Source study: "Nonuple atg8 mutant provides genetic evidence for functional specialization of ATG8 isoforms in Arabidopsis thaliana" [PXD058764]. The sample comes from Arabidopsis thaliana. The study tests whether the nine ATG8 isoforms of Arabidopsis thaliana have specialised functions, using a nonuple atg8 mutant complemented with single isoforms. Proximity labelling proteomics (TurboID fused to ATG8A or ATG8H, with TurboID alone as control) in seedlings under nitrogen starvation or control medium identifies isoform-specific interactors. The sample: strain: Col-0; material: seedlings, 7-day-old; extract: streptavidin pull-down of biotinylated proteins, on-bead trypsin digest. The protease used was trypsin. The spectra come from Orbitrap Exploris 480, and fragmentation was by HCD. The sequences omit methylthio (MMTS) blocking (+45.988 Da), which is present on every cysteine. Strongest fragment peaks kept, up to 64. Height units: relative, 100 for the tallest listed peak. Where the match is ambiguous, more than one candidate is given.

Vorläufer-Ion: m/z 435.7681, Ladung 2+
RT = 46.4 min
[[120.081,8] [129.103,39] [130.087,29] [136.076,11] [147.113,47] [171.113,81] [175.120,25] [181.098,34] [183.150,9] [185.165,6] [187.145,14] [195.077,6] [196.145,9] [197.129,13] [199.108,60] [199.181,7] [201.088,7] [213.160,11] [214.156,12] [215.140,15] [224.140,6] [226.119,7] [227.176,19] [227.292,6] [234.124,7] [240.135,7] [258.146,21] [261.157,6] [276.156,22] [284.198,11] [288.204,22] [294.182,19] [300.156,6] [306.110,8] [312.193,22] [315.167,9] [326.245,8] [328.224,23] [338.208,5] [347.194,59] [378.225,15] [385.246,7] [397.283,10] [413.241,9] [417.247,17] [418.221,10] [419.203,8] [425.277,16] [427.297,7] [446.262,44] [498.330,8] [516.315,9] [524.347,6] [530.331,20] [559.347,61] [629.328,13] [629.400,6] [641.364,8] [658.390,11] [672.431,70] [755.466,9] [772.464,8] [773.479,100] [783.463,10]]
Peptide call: PTILVAEK
Estimated probability: 99%
Modified residues: none
Formula: C40H71N9O12
Protein: D-3-phosphoglycerate dehydrogenase 1, chloroplastic (PGDH1, O49485)
Position in protein: 62-69
Peak assignments: 147.113 = y1, 276.156 = y2, 347.194 = y3, 446.262 = y4, 559.347 = y5, 672.431 = y6, 773.479 = y7, 199.108 = b2, 312.193 = b3, 425.277 = b4, 524.347 = b5, 129.103 = y1-H2O, 130.087 = y1-NH3, 258.146 = y2-H2O, 755.466 = y7-H2O, 181.098 = b2-H2O, 294.182 = b3-H2O, 171.113 = a2, 284.198 = a3, 397.283 = a4, 185.165 = int LV-CO, 187.145 = int TI-CO, 197.129 = int TI-H2O, 199.181 = int IL-CO, 201.088 = int AE, 213.160 = int LV, 215.140 = int TI, 227.176 = int IL, 300.156 = int VAE, 326.245 = int ILV, 328.224 = int TIL, 413.241 = int LVAE